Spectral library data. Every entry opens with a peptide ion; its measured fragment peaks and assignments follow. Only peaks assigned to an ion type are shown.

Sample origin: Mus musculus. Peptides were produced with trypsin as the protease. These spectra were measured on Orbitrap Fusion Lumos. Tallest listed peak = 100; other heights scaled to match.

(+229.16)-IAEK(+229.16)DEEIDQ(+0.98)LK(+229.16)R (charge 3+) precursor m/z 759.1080
175.119/27% "y1";
230.170/74% "tag ion";
315.259/18% "a1";
323.234/11% "y3++";
343.254/24% "b1";
387.755/48% "y4++";
414.291/11% "b2";
501.810/15% "y6++";
508.313/29% "b5++";
543.334/10% "b3";
566.331/7% "y7++";
566.833/7% "y7++ iso1";
572.834/8% "b6++";
630.853/32% "y8++";
637.355/15% "b7++";
645.460/8% "y3";
751.411/18% "b9++";
753.104/10% "p-H2O+++";
753.436/59% "p-NH3+++";
753.767/100% "p-NH3+++ iso1";
774.503/28% "y4";
866.996/8% "y10++";
867.496/14% "y10++ iso1";
889.530/6% "y5";
967.034/25% "y12++";
967.536/37% "y12++ iso1";
1002.612/7% "y6";
1015.617/24% "b5";
1131.654/6% "y7";
1260.697/14% "y8";
1273.704/7% "b7";
1501.812/16% "b9";
1502.813/17% "b9 iso1"
Conf.: 99%